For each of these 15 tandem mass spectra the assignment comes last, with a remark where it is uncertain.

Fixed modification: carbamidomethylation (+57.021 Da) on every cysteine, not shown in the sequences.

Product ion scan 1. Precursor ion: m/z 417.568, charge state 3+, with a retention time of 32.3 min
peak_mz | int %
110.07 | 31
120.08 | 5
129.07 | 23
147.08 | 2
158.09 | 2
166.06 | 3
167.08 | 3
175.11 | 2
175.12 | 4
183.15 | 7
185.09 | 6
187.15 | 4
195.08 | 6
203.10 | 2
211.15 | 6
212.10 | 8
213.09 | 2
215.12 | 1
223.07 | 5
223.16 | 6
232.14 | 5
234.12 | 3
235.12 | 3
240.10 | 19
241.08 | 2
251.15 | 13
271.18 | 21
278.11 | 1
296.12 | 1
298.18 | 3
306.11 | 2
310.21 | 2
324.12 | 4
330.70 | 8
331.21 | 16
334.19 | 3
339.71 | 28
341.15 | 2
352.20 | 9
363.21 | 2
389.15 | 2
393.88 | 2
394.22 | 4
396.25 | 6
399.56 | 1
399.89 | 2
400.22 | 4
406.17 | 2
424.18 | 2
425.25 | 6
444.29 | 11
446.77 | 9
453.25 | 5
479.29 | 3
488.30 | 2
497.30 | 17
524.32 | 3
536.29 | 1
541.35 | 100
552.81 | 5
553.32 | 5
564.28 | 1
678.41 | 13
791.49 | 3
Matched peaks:
175.12	y1 +R
232.14	y2 +G
331.21	y3 +V
444.29	y4 +L
541.35	y5 +P
271.18	y5++
678.41	y6 +H
339.71	y6++
791.49	y7 +L
396.25	y7++
446.77	y8++ +T
497.30	y9++ +T
158.09	y1-NH3
215.12	y2-NH3
524.32	y5-NH3
488.30	y9-H2O++
552.81	y10-NH3++
240.10	b2-H2O
241.08	b2-NH3
341.15	b3-H2O
175.11	int TT-CO
183.15	int PL-CO
185.09	int TT-H2O
203.10	int TT
211.15	int PL
223.16	int LH-CO
235.12	int HP
251.15	int LH
310.21	int PLV
334.19	int TLH-H2O
352.20	int TLH
453.25	int TTLH
110.07	immonium H
553.32	y10-NH3++ isotope
Peptide candidates: {"Q[Deamidated]QTTLHPLVGR": "uncertain, 50%", "QQ[Deamidated]TTLHPLVGR": "uncertain, 50%"}
The doubt is over which residue is modified.

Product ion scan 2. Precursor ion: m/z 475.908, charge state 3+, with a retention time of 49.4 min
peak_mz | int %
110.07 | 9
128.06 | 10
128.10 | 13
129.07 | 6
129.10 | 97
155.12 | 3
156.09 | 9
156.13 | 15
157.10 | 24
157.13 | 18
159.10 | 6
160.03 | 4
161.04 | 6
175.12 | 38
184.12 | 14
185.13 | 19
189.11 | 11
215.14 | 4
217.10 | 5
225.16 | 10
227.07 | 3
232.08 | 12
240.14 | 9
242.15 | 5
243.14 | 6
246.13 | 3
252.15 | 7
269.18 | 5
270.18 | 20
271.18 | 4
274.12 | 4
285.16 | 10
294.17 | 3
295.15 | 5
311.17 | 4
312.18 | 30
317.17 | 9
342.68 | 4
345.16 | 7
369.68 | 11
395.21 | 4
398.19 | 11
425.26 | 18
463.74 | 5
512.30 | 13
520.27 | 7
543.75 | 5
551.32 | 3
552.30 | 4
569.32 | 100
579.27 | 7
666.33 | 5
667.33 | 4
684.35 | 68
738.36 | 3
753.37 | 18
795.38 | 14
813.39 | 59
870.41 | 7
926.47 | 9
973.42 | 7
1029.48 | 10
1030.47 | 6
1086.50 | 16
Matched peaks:
175.12	y1 +R
312.18	y2 +H
425.26	y3 +I
512.30	y4 +S
569.32	y5 +G
285.16	y5++
684.35	y6 +D
342.68	y6++
813.39	y7 +E
926.47	y8 +I
463.74	y8++
1086.50	y9 +C
543.75	y9++
294.17	y2-H2O
295.15	y2-NH3
666.33	y6-H2O
795.38	y7-H2O
398.19	y7-H2O++
157.13	int AL-CO
185.13	int AL
215.14	int IE-CO
243.14	int IE
246.13	int LC-CO
274.12	int LC
345.16	int ALC
395.21	int GSIH
110.07	immonium H
Peptide candidates: {"[Acetyl]-IALCIEDGSIHR": "probable, 90%"}

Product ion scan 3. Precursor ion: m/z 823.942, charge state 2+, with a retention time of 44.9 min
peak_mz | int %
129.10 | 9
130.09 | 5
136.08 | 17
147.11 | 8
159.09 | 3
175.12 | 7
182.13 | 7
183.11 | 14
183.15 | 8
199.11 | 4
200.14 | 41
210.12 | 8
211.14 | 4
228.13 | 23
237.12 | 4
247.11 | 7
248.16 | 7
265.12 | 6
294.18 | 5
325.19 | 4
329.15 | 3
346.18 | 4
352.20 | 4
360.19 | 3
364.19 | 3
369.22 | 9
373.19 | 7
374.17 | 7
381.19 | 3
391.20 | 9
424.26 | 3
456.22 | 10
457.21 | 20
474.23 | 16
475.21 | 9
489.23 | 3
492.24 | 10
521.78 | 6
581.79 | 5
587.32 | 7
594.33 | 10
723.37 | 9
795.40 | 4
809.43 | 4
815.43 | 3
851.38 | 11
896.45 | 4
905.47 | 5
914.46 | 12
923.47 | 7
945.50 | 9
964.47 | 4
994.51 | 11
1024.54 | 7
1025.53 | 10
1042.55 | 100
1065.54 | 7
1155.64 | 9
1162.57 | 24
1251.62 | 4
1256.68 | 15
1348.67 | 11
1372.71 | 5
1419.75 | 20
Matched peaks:
147.11	y1 +K
248.16	y2 +T
945.50	y8
1155.64	y10 +LP
1256.68	y11 +T
1419.75	y12 +Y
228.13	b2 +QV
391.20	b3 +Y
492.24	b4 +T
129.10	y1-H2O
130.09	y1-NH3
210.12	b2-H2O
373.19	b3-H2O
374.17	b3-NH3
474.23	b4-H2O
475.21	b4-NH3
587.32	b5-H2O
1025.53	b9-NH3
200.14	a2
815.43	parent-NH3++
183.15	int LP-CO
211.14	int LP
237.12	int YT-CO
247.11	int YT-H2O
265.12	int YT
346.18	int VYT-H2O
364.19	int VYT
136.08	immonium Y
Peptide candidates: {"QVYTLPPSRDELTK": "secure, 99%"}

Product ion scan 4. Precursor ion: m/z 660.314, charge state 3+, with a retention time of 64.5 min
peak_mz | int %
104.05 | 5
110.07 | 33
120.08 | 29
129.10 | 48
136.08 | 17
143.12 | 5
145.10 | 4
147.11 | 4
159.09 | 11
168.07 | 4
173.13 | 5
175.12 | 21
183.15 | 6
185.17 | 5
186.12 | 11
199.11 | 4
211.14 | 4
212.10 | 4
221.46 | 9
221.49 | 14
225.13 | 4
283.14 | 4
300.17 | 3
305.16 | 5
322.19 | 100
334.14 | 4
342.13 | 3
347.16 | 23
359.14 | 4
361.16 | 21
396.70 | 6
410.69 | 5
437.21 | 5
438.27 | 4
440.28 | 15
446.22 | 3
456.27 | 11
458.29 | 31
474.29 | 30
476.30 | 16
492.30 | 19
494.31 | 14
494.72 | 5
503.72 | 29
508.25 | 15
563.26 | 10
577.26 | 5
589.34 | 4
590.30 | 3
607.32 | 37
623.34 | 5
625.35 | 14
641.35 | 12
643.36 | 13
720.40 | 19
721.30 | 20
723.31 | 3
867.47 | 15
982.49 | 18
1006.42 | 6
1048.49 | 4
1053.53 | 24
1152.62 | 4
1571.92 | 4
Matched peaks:
175.12	y1 +R
322.19	y2 +F
437.21	y3 +D
508.25	y4 +A
607.32	y5 +V
720.40	y6 +L
867.47	y7 +F
982.49	y8 +D
1053.53	y9 +A
1152.62	y10 +V
305.16	y2-NH3
590.30	y5-NH3
334.14	int ADF
104.05	immonium M
110.07	immonium H
120.08	immonium F
Peptide candidates: {"[Acetyl]-MGSM[Oxidation]APGHVADFLVADFR": "favoured, 65%", "[Acetyl]-M[Oxidation]GSMAPGHVADFLVADFR": "outside chance, 25%"}
The doubt is over which residue is modified.

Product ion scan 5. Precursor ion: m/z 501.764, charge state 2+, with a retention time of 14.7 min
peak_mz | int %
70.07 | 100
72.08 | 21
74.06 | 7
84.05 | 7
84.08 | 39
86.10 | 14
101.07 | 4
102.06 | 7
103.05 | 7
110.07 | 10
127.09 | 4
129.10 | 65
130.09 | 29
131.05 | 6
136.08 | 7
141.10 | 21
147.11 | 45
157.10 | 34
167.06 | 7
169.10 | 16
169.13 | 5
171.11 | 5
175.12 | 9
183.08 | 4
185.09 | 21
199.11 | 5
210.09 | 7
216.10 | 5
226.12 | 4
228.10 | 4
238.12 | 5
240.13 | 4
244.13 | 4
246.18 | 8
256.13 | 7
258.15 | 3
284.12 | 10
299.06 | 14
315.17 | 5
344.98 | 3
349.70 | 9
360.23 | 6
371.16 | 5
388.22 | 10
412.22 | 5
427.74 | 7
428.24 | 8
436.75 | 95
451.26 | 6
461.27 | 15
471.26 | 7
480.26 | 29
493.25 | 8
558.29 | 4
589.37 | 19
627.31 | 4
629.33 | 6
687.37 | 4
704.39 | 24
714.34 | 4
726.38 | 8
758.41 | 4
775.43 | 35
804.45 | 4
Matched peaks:
147.11	y1 +K
246.18	y2 +V
360.23	y3 +N
461.27	y4 +T
589.37	y5 +K
704.39	y6 +D
775.43	y7 +A
388.22	y7++
436.75	y8++ +P
131.05	b1 +[Carbamyl]-S
228.10	b2 +P
129.10	y1-H2O
130.09	y1-NH3
687.37	y6-NH3
758.41	y7-NH3
427.74	y8-H2O++
428.24	y8-NH3++
210.09	b2-H2O
103.05	a1
493.25	parent-NH3++
141.10	int PA-CO
169.10	int PA
216.10	int TN
244.13	int DK
284.12	int PAD
315.17	int ADK
412.22	int PADK
627.31	int PADKTN
70.07	immonium P
72.08	immonium V
74.06	immonium T
84.08	immonium K-NH3
Peptide candidates: {"[Carbamyl]-SPADKTNVK": "secure, 99%"}

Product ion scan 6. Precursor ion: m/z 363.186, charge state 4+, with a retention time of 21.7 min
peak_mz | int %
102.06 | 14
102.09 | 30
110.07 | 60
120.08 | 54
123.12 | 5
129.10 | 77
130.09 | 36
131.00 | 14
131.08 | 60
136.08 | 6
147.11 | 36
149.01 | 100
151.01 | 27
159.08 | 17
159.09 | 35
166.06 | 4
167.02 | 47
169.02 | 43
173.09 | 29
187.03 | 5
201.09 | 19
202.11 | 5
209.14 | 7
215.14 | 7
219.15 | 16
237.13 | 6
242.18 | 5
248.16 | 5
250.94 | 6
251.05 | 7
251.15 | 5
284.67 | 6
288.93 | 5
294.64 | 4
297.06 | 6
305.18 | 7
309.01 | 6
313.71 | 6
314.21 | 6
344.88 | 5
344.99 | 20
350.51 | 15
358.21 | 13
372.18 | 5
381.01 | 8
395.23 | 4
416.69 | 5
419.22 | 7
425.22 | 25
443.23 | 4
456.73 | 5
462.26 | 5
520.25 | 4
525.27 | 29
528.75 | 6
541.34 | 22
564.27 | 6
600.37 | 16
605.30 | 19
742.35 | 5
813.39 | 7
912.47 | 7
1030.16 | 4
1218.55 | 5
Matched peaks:
147.11	y1 +K
305.18	y3 +SA
419.22	y4 +N
605.30	y5 +W
813.39	y7 +AH
912.47	y8 +V
456.73	y8++
525.27	y9++ +H
350.51	y9+++
159.08	b2 +SA
129.10	y1-H2O
130.09	y1-NH3
294.64	y5-NH3++
520.25	b5-H2O
564.27	b10-H2O++
131.08	a2
102.06	immonium E
110.07	immonium H
159.09	immonium W
Peptide candidates: {"SAELHVAHWNSAK": "secure, 99%"}

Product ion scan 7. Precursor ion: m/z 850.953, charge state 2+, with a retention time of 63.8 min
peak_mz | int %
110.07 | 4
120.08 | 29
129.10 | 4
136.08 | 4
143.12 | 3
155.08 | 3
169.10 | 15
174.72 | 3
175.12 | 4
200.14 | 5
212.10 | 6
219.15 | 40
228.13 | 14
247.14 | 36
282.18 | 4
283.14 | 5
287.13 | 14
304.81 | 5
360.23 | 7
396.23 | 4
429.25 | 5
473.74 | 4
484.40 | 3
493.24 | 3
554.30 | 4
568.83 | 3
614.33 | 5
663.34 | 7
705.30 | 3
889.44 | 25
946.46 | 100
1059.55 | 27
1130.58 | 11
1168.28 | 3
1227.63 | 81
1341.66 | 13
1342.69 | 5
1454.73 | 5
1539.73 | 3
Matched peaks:
175.12	y1 +R
493.24	y5
663.34	y7 +GL
889.44	y9 +PE
946.46	y10 +G
473.74	y10++
1059.55	y11 +I
1130.58	y12 +A
1227.63	y13 +P
614.33	y13++
1341.66	y14 +N
247.14	b2 +FV
360.23	b3 +L
554.30	b5-NH3
219.15	a2
155.08	int GP
169.10	int PA
200.14	int LN-CO
212.10	int NP
228.13	int LN
282.18	int PAI
283.14	int NPA
396.23	int LNPA
120.08	immonium F
Peptide candidates: {"FVLNPAIGPEGLSGSSR": "secure, 99%"}

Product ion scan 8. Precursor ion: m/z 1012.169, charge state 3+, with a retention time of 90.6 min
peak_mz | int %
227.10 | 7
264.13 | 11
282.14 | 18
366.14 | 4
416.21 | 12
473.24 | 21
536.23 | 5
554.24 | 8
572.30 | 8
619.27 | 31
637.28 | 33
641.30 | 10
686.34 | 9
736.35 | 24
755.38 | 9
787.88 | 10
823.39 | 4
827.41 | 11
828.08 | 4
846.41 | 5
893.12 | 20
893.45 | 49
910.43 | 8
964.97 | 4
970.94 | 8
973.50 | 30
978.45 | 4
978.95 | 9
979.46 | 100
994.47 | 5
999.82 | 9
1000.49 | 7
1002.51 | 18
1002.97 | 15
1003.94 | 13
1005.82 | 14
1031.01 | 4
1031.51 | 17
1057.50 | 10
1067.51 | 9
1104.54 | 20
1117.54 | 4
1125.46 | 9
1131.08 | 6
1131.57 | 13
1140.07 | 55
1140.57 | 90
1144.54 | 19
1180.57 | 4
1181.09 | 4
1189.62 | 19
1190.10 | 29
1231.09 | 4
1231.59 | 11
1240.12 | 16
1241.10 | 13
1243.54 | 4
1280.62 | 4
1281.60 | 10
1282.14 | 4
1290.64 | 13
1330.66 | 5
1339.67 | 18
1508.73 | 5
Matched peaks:
416.21	y4
473.24	y5 +G
572.30	y6 +V
686.34	y7 +N
823.39	y8 +H
910.43	y9 +S
1057.50	y10 +F
1144.54	y11 +S
1281.60	y12 +H
641.30	y12++
973.50	y19++
1031.01	y20++ +D
1104.54	y21++ +F
1140.07	y22++ +A
1189.62	y23++ +V
1240.12	y24++ +T
1290.64	y25++ +T
893.12	y26+++ +P
827.41	b8
964.97	y19-NH3++
1131.08	y22-H2O++
1131.57	y22-NH3++
1180.57	y23-H2O++
1181.09	y23-NH3++
1231.09	y24-H2O++
1231.59	y24-NH3++
1282.14	y25-NH3++
1330.66	y26-NH3++
893.45	y26+++ isotope
1140.57	y22++ isotope
Peptide candidates: {"[Acetyl]-VSEPTTVAFDVRPGGVVHSFSHNVGPGDK": "secure, 99%"}

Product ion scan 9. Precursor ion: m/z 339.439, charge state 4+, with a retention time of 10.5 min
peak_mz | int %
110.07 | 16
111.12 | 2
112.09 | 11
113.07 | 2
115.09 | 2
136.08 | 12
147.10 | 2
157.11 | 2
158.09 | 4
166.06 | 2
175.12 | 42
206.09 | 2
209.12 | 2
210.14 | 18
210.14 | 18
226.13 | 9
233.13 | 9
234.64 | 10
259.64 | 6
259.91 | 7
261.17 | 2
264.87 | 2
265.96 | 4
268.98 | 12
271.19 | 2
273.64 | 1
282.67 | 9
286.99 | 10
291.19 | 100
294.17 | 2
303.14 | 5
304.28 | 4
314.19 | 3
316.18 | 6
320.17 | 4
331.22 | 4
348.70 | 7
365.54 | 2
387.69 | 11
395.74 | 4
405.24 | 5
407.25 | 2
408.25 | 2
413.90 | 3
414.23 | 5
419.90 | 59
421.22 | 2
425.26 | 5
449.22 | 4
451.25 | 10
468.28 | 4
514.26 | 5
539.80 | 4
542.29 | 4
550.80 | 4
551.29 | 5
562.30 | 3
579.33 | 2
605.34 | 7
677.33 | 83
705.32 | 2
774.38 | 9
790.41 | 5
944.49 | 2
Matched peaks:
175.12	y1 +R
331.22	y2 +R
468.28	y3 +H
234.64	y3++
291.19	y4++ +I
348.70	y5++ +D
405.24	y6++ +L
365.54	y8+++ +RE
419.90	y9+++ +Y
209.12	b3++ +PYR
273.64	b4++ +E
774.38	b6 +LD
387.69	b6++
157.11	y1-H2O
158.09	y1-NH3
314.19	y2-NH3
451.25	y3-NH3
226.13	y3-NH3++
282.67	y4-NH3++
233.13	a2
294.17	int HR
320.17	int YR
407.25	int IHR
449.22	int YRE
514.26	int RELD
562.30	int YREL
110.07	immonium H
112.09	immonium R-NH3
136.08	immonium Y
Peptide candidates: {"PYRELDIHRR": "secure, 99%"}

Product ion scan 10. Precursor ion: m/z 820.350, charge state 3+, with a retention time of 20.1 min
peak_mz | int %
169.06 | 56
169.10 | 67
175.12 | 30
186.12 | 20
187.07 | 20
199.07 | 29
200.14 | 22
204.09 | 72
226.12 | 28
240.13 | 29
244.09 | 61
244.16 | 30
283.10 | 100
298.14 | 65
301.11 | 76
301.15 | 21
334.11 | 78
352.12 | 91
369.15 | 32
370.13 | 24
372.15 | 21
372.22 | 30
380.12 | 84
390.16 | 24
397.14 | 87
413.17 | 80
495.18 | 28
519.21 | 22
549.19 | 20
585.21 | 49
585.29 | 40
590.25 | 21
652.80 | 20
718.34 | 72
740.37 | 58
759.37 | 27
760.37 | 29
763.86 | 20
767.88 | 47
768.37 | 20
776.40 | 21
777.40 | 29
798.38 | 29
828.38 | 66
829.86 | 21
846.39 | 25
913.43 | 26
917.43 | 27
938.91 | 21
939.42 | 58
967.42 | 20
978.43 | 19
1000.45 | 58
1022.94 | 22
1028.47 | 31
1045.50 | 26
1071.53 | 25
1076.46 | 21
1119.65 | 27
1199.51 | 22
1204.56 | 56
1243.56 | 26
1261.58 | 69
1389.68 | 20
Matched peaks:
390.16	y5
519.21	y6 +E
590.25	y7 +A
718.34	y8 +K
846.39	y9 +Q
917.43	y10 +A
1045.50	y11 +Q
1261.58	y13 +TD
938.91	y19++
1022.94	y21++ +PA
187.07	b2 +EG
301.11	b3 +N
244.09	y3-H2O
372.15	y5-H2O
828.38	y9-H2O
1028.47	y11-NH3
1243.56	y13-H2O
169.06	b2-H2O
283.10	b3-H2O
397.14	b4-H2O
495.18	b5-NH3
298.14	int PAE
413.17	int PAEN[Deamidated]
585.21	int PAEN[Deamidated]GD
Peptide candidates: {"EGNNPAEN[Deamidated]GDAKTDQAQKAEGAGDA": "probable, 90%"}

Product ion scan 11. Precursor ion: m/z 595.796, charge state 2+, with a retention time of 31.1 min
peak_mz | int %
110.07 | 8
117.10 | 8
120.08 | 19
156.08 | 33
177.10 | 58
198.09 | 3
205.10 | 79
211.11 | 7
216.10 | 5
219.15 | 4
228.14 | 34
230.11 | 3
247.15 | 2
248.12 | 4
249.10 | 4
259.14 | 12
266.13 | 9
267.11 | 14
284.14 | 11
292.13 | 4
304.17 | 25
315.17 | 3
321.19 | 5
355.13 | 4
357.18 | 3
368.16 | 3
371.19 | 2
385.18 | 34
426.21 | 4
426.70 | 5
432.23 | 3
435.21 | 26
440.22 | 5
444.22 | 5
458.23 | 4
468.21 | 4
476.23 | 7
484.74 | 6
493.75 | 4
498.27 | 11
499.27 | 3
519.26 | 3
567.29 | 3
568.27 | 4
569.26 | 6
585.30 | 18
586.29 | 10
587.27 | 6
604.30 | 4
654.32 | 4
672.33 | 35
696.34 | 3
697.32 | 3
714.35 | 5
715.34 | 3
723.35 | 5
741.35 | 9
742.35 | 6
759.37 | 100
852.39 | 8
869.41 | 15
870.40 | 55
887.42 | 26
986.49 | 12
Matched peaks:
156.08	y1 +H
284.14	y2 +Q
385.18	y3 +T
498.27	y4 +L
585.30	y5 +S
672.33	y6 +S
759.37	y7 +S
887.42	y8 +Q
444.22	y8++
986.49	y9 +V
493.75	y9++
567.29	y10++ +F
205.10	b2 +GF
304.17	b3 +V
432.23	b4 +Q
519.26	b5 +S
266.13	y2-H2O
267.11	y2-NH3
368.16	y3-NH3
568.27	y5-NH3
654.32	y6-H2O
741.35	y7-H2O
742.35	y7-NH3
869.41	y8-H2O
870.40	y8-NH3
435.21	y8-H2O++
484.74	y9-H2O++
177.10	a2
198.09	int QS-H2O
216.10	int QS
219.15	int FV-CO
228.14	int VQ
230.11	int TQ
247.15	int FV
315.17	int VQS
110.07	immonium H
120.08	immonium F
Peptide candidates: {"GFVQSSSLTQH": "secure, 99%"}

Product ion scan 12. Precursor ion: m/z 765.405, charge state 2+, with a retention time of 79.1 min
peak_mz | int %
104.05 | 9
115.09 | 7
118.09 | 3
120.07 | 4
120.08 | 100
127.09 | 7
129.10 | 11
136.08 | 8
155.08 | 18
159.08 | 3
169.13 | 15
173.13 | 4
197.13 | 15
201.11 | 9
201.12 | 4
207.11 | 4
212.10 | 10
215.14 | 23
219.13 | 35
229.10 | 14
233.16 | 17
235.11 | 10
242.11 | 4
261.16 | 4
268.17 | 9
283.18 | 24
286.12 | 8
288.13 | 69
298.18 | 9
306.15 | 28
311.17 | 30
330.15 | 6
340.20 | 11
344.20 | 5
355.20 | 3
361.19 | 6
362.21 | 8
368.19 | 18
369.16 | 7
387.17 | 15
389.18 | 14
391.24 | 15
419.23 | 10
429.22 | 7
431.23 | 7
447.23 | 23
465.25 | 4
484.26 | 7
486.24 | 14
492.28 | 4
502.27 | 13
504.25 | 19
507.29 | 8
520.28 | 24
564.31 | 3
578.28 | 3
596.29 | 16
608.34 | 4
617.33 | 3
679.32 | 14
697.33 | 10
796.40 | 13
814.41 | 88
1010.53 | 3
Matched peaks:
118.09	y1 +V
219.13	y2 +T
447.23	y4 +PM
504.25	y5 +G
814.41	y9
1010.53	y11 +PV
159.08	b2 +AS
306.15	b3 +F
419.23	b4 +I
520.28	b5 +T
617.33	b6 +P
201.12	y2-H2O
429.22	y4-H2O
486.24	y5-H2O
796.40	y9-H2O
288.13	b3-H2O
502.27	b5-H2O
391.24	a4
492.28	a5
127.09	int PG-CO
155.08	int PG
169.13	int PV-CO
197.13	int PV
201.11	int PM-CO
207.11	int SF-CO
212.10	int PGG
215.14	int IT
229.10	int PM
233.16	int FI-CO
235.11	int SF
261.16	int FI
286.12	int GPM
298.18	int TPV
311.17	int VPGG
330.15	int PMT
362.21	int FIT
368.19	int PGGVG
387.17	int GPMT
465.25	int PGGVGP
507.29	int PVPGGV
104.05	immonium M
120.08	immonium F
Peptide candidates: {"ASFITPVPGGVGPMTV": "secure, 99%"}

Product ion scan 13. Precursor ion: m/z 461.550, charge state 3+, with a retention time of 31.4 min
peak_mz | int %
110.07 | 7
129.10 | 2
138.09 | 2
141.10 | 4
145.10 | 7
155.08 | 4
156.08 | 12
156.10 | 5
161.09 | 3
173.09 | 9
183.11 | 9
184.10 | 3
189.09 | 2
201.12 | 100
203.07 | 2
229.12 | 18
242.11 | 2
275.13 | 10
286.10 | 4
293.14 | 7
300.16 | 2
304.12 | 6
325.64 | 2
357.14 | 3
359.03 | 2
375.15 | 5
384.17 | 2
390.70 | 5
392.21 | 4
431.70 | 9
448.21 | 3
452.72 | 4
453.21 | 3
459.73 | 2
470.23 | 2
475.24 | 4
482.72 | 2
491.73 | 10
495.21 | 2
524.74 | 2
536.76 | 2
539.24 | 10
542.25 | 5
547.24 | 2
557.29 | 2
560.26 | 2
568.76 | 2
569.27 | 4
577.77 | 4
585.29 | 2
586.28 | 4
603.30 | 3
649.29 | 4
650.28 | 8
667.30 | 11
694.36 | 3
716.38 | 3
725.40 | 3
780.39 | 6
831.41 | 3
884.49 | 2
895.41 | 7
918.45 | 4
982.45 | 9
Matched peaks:
156.08	y1 +H
293.14	y2 +H
392.21	y3 +V
539.24	y4 +M[Oxidation]
667.30	y5 +Q
780.39	y6 +I
390.70	y6++
895.41	y7 +D
448.21	y7++
982.45	y8 +S
491.73	y8++
542.25	y9++ +T
577.77	y10++ +A
229.12	b2 +DL
300.16	b3 +A
275.13	y2-H2O
475.24	y4-CH4SO
603.30	y5-CH4SO
650.28	y5-NH3
325.64	y5-NH3++
716.38	y6-CH4SO
831.41	y7-CH4SO
918.45	y8-CH4SO
459.73	y8-CH4SO++
482.72	y8-H2O++
568.76	y10-H2O++
470.23	b5-H2O
201.12	a2
145.10	int AT-CO
155.08	int AT-H2O
161.09	int TS-CO
173.09	int AT
189.09	int TS
203.07	int SD
286.10	int TSD-H2O
304.12	int TSD
375.15	int ATSD
384.17	int M[Oxidation]VH
110.07	immonium H
Peptide candidates: {"DLATSDIQM[Oxidation]VHH": "secure, 99%"}

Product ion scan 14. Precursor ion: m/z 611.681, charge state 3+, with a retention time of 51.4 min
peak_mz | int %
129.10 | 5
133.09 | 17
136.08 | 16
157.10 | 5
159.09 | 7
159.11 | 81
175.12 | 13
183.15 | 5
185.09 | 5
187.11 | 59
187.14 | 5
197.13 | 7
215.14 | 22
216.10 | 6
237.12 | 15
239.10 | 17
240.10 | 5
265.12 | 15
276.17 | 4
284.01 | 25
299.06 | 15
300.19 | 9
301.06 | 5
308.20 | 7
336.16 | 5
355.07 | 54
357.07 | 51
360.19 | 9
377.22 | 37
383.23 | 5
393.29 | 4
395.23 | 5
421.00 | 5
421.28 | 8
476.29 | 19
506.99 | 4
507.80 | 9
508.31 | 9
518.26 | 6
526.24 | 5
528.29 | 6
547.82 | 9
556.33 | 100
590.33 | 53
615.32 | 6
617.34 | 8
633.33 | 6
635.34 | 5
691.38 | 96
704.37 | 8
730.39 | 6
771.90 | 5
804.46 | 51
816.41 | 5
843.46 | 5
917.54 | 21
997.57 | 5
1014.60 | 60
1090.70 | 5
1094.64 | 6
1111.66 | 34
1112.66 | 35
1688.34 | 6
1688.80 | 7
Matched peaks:
175.12	y1 +R
276.17	y2 +T
377.22	y3 +T
476.29	y4 +V
590.33	y5 +N
691.38	y6 +T
804.46	y7 +I
917.54	y8 +L
1014.60	y9 +P
507.80	y9++
1111.66	y10 +P
556.33	y10++
187.11	b2 +SV
300.19	b3 +L
635.34	b6 +TYA
360.19	y3-NH3
997.57	y9-NH3
1094.64	y10-NH3
547.82	y10-NH3++
383.23	b4-H2O
617.34	b6-H2O
704.37	b7-H2O
159.11	a2
157.10	int SP-CO
185.09	int SP
187.14	int LT-CO
197.13	int LT-H2O
215.14	int LT
216.10	int TN
237.12	int TY-CO
265.12	int TY
308.20	int PPL
336.16	int TYA
395.23	int SPPL
421.28	int PPLI
136.08	immonium Y
508.31	y9++ isotope
1112.66	y10 isotope
Peptide candidates: {"SVLTYASPPLITNVTTR": "secure, 99%"}

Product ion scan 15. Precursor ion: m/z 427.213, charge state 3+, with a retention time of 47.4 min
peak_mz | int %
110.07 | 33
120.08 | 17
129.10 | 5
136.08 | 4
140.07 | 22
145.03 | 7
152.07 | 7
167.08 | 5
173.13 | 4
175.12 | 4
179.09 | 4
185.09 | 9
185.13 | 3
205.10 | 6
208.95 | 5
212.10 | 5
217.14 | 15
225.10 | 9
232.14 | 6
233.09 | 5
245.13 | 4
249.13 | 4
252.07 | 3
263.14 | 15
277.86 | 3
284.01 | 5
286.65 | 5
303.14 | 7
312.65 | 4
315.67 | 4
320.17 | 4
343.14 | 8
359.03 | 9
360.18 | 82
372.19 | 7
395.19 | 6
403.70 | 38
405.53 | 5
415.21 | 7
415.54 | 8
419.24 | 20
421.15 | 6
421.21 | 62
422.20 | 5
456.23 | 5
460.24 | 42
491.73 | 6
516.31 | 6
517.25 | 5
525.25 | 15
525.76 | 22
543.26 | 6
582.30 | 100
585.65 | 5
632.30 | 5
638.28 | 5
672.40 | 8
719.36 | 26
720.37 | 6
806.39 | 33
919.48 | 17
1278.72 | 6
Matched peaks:
263.14	y2 +PF
419.24	y3 +R
582.30	y4 +Y
719.36	y5 +H
360.18	y5++
806.39	y6 +S
403.70	y6++
919.48	y7 +L
460.24	y7++
525.76	y8++ +M
517.25	y8-NH3++
212.10	b2-H2O
343.14	b3-H2O
456.23	b4-H2O
543.26	b5-H2O
421.21	parent-H2O+++
205.10	int TM-CO
217.14	int ML-CO
225.10	int SH
233.09	int TM
245.13	int ML
320.17	int YR
110.07	immonium H
120.08	immonium F
136.08	immonium Y
Peptide candidates: {"QTMLSHYRPF": "secure, 99%"}

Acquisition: Organism(s): Homo sapiens. The fragments were produced by HCD.